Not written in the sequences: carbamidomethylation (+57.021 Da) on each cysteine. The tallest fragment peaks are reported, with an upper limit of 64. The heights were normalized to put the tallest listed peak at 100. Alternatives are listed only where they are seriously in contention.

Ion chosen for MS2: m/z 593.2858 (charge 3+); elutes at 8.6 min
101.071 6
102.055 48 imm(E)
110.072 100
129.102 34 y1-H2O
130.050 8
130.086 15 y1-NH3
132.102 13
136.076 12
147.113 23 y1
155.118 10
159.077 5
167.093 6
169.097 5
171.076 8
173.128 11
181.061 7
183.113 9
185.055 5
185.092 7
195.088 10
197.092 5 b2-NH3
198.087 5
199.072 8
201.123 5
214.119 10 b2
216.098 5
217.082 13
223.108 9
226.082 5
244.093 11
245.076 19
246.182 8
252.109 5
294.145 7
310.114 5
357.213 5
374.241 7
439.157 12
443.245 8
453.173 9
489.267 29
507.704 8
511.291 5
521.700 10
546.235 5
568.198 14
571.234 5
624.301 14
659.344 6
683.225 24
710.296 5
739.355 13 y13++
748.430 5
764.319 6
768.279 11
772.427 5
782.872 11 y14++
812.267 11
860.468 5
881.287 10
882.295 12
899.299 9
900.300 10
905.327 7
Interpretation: VNSPSDEVKDKEDTSK [60%]
Measured neutral mass: 1776.836 Da

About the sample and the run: Derived from Saccharomyces cerevisiae. Experimental condition: material: affinity-purified protein complexes from cell lysate; medium: YPD rich medium; time: grown to OD600 1.0; extract: anti-FLAG or IgG bead affinity purification, on-bead trypsin digest. Proteins were digested with trypsin. Precursors were fragmented using HCD; instrument: Q Exactive HF.